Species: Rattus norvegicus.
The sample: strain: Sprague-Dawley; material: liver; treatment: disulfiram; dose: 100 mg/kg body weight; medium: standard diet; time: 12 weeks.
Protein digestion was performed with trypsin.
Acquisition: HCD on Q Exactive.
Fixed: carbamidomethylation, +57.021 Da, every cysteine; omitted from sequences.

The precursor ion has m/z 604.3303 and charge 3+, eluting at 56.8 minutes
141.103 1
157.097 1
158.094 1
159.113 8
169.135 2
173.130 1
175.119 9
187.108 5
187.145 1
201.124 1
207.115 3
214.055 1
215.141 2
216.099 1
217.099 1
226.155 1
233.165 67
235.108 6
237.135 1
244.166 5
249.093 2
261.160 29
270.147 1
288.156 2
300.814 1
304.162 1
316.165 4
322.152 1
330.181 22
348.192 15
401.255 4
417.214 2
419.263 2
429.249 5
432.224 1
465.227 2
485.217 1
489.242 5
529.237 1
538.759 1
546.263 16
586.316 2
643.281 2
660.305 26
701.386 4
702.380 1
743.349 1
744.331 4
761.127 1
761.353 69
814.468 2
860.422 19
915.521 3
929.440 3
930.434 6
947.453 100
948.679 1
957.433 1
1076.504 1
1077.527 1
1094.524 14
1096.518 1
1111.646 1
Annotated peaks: 244.166 [y(2)+], 187.108 [y(3)++], 701.386 [y(6)+], 814.468 [y(7)+], 915.521 [y(8)+], 1111.646 [y(10)+], 249.093 [b(2)+], 485.217 [b(4)+], 226.155 [y(2)-H2O+], 322.152 [b(3)-CH4SO+]
Putative peptide: TM[Oxidation]HVSKPVTITVQEPK
Chance of being right: 90%
Modified residues: oxidation on M2
Elemental formula: C79H135N21O25S
Calculated mass: 1809.9659 Da
Matched intensity: 5%
Measured neutral mass: 1809.969 Da
Likely interfering peptide: IFSVTNGGQER, charge 2, m/z 604.31; its peaks: 175.119 [y(1)+], 261.160 [b(2)+], 304.162 [y(2)+], 348.192 [b(3)+], 432.224 [y(3)+], 489.242 [y(4)+], 546.263 [y(5)+], 660.305 [y(6)+], 761.353 [y(7)+], 860.422 [y(8)+], 947.453 [y(9)+], 1094.524 [y(10)+]